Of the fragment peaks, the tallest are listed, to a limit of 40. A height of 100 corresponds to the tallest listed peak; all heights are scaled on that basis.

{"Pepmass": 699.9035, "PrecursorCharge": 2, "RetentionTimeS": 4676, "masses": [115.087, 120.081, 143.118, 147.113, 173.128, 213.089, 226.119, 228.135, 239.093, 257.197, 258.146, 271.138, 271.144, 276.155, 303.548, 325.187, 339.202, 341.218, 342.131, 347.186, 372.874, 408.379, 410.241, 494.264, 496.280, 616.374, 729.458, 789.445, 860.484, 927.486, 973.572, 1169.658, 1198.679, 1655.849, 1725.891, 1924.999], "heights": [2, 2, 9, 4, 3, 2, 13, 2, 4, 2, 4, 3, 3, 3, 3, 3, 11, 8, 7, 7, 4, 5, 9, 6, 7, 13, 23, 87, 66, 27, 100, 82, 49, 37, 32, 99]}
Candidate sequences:
* SIPQLAPLGEVFK - very likely
PTMs: none; Calculated monoisotopic mass: 1397.7919 Da; Mass error: +0.4 ppm; Intensity explained: 47%; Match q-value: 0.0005; Protein: Coatomer subunit gamma (CHLRE_06g310750v5, A0A2K3DRN1); Protein positions: 641-653; Measured neutral mass: 1397.792 Da; Order not shown by the fragments: S1-I2, P3-Q4, P7-F12
Marked peaks: imm. F 120.081 | y1 147.113 | a2 173.128 | internal-PQ 226.119 | internal-IPQ 339.202 | internal-PQLA 410.241 | y7 789.445 | y8 860.484 | y9 973.572 | y11 1198.679

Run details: Species of origin: Chlamydomonas reinhardtii. Sample details: material: cells, membrane-enriched pellet; treatment: UV-B; time: 16 h; medium: High Salt Medium. The digest was prepared with trypsin. Note that the instrument was Q Exactive HF.